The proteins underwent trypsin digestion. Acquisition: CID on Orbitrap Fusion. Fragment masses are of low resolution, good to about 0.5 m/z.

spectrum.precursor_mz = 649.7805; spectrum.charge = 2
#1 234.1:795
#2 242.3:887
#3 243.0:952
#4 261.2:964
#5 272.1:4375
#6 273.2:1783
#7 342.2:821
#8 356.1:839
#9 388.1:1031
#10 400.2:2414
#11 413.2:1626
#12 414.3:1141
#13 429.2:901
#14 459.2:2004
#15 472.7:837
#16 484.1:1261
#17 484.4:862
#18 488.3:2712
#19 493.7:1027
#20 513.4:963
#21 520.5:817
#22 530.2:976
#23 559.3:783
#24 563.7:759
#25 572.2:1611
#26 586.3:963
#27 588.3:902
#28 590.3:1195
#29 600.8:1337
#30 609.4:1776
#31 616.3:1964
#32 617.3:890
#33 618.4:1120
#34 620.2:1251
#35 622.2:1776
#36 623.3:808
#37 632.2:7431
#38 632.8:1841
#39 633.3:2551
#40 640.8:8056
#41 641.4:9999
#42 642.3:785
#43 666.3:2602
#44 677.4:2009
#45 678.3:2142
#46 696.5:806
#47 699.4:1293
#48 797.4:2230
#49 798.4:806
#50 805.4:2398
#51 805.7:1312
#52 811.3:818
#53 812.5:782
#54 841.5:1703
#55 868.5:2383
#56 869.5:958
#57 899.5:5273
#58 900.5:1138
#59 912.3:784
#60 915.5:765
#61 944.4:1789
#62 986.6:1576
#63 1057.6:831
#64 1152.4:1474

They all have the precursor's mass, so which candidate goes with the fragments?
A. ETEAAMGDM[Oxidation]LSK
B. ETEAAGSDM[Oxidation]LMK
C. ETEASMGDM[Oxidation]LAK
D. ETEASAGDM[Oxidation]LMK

Answer: A
Matches among the b and y ions: 8 for A, 4 for B, 2 for C and 3 for D.

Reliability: very strong
Assignments:
y2+ 234.1
b3-H2O+ 342.2
b4-H2O+ 413.2
y5+ 609.4
precursor-H2O++ 640.8
y6+ 666.3
y7+ 797.4
y7+ isotope 798.4
b8+ 805.4
y8+ 868.5
y8+ isotope 869.5